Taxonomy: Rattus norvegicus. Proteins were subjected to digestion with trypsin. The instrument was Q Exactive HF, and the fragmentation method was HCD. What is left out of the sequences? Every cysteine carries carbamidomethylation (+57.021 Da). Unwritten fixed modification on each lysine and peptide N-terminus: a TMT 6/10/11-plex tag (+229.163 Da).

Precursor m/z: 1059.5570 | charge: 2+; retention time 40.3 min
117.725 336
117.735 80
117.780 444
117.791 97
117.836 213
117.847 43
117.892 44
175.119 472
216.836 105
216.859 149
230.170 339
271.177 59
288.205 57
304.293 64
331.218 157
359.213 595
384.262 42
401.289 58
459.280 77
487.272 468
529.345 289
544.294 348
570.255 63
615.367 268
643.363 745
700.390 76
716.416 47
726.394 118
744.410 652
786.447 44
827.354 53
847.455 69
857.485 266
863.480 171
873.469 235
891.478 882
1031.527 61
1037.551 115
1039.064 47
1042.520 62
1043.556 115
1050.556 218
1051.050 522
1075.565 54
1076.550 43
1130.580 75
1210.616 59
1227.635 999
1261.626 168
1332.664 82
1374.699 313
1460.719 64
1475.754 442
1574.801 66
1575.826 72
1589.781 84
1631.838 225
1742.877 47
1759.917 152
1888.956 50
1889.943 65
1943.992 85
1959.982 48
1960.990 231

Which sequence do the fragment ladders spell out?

The precursor ion at m/z 1059.5570 carries charge 2+, so its neutral mass is 2117.099 Da.

The y-ion series, read from the C-terminus, with a start of 19.018 (water plus a proton):
y1 175.119: +156.101 = R
y2 288.205: +113.086 = L/I
y3 401.289: +113.084 = L/I
y4 529.345: +128.056 = Q
y6 786.447: +257.102 = tentatively A + W, or C(+57.02) + P, or E + Q, order unknown
y7 857.485: +71.038 = A
y? 1043.556: +186.071 = tentatively W, or A + D, or E + G, order unknown
y? 1130.580: +87.024 = S
y? 1227.635: +97.055 = P
y? 1374.699: +147.064 = F
y? 1475.754: +101.055 = T
y? 1631.838: +156.084 = tentatively R, or G + V, order unknown
Last y ion to MH+: 486.27 = tentatively A + W, or E + Q, after taking off the terminal +229.16, order unknown

b series, N-terminal end first, starting from the mass of a proton (1.007):
b1 359.213: +358.206 = E with the terminal +229.16
b2 487.272: +128.059 = Q
b3 544.294: +57.022 = G
b4 643.363: +99.069 = V
b5 744.410: +101.047 = T
b6 891.478: +147.068 = F
b8 1075.565: +184.087 = tentatively P + S, order unknown
b? 1261.626: +186.061 = tentatively W, or A + D, or E + G, order unknown
b? 1332.664: +71.038 = A
b? 1460.719: +128.055 = Q
b? 1589.781: +129.062 = E
b? 1943.992: +354.211 = an unassigned stretch
Beyond the last b ion, up to the whole peptide (MH+, less water): 156.10 = R

So far the sequence reads EQGVTFPS<186.061>AQEQLLR, with masses in place of the unread parts. I and L are not distinguished.

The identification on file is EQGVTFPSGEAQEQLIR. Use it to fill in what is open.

186.061: GE, 186.064 by calculation
Whole peptide: calculated 2117.096 Da, measured 2117.099.

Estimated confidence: 0.99
Peak assignments: 175.119: y1, 230.170: intact tag, 271.177: y2-NH3, 288.205: y2, 331.218: a1, 359.213: b1, 384.262: y3-NH3, 401.289: y3, 459.280: a2, 487.272: b2, 529.345: y4, 544.294: b3, 570.255: int. PSGEAQ, 615.367: a4, 643.363: b4, 716.416: a5, 726.394: b5-H2O, 744.410: b5, 786.447: y6, 857.485: y7, 863.480: a6, 873.469: b6-H2O, 891.478: b6, 1043.556: y9, 1050.556: parent-H2O++, 1051.050: parent-NH3++, 1075.565: b8, 1130.580: y10, 1210.616: y11-NH3, 1227.635: y11, 1261.626: b10, 1332.664: b11, 1374.699: y12, 1460.719: b12, 1475.754: y13, 1589.781: b13, 1631.838: y15, 1742.877: y16-NH3, 1943.992: b16